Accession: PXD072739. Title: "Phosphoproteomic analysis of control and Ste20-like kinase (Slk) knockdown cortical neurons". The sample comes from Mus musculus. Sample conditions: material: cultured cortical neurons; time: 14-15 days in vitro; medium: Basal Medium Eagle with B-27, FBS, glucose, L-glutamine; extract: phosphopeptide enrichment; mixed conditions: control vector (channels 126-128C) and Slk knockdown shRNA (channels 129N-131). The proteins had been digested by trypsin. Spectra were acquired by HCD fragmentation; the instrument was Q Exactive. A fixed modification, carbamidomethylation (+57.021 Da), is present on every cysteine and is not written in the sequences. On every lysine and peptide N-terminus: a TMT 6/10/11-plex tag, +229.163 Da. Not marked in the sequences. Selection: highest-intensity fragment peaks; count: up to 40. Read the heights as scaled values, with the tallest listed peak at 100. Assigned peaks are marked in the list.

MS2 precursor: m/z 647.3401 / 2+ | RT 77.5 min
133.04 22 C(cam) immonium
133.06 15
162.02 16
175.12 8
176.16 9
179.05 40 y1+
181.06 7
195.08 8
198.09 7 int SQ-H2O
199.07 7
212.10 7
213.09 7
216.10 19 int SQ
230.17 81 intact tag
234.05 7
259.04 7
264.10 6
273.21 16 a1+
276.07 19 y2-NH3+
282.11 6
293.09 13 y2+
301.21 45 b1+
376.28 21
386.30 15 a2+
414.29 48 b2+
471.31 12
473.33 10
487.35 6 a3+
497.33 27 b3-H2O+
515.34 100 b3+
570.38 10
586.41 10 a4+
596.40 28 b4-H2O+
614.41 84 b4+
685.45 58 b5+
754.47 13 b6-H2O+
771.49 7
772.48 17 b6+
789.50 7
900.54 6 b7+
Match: AITVASQTNC, probability 99%
Elemental formula: C50[13C]4H93N14[15N]O19S
Monoisotopic mass: 1292.6597 Da
Share of listed intensity explained: 79%
Bonds covered: 9 of 9
Protein: Dihydropyrimidinase-related protein 3 (Dpysl3, Q62188)
Location: 239-248
Precursor neutral mass: 1292.666 Da
Order not shown by the fragments: none